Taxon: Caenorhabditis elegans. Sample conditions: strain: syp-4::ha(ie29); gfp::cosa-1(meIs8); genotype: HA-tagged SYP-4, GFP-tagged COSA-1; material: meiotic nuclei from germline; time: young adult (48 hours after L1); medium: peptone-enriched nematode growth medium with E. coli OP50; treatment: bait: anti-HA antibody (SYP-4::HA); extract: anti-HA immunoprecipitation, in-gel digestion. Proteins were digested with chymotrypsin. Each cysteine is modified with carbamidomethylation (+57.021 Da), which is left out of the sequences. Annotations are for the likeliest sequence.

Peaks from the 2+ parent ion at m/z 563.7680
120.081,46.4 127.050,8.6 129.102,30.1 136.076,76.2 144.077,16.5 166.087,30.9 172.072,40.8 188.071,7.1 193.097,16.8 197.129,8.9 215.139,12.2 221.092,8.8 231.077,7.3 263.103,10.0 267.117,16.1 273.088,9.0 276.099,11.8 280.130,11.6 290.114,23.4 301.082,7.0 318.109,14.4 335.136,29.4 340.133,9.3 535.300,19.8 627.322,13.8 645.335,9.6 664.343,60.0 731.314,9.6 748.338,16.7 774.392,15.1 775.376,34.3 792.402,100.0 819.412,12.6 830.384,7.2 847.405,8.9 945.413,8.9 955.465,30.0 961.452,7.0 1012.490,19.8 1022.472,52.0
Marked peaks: 166.087 is y1 +F; 280.130 is y2 +N; 535.300 is y4 +RV; 664.343 is y5 +E; 792.402 is y6 +Q; 955.465 is y7 +Y; 1012.490 is y8 +G; 172.072 is b2 +NG; 335.136 is b3 +Y; 748.338 is b6 +QER; 847.405 is b7 +V; 961.452 is b8 +N; 263.103 is y2-NH3; 774.392 is y6-H2O; 775.376 is y6-NH3; 318.109 is b3-NH3; 731.314 is b6-NH3; 830.384 is b7-NH3; 144.077 is a2; 819.412 is a7; 193.097 is int(GY-CO); 221.092 is int(GY); 120.081 is imm. F; 136.076 is imm. Y
Peptide call: NGYQERVNF
How sure: confident
Could also be: none found
Chemical formula: C49H71N15O16 | Mass error: +1.0 ppm | Cleavages seen: 8 of 8 | Source protein: ATP synthase F(0) complex subunit B2, mitochondrial (asb-2, Q19126) | Position in protein: 179-187 | Observed mass: 1125.521 Da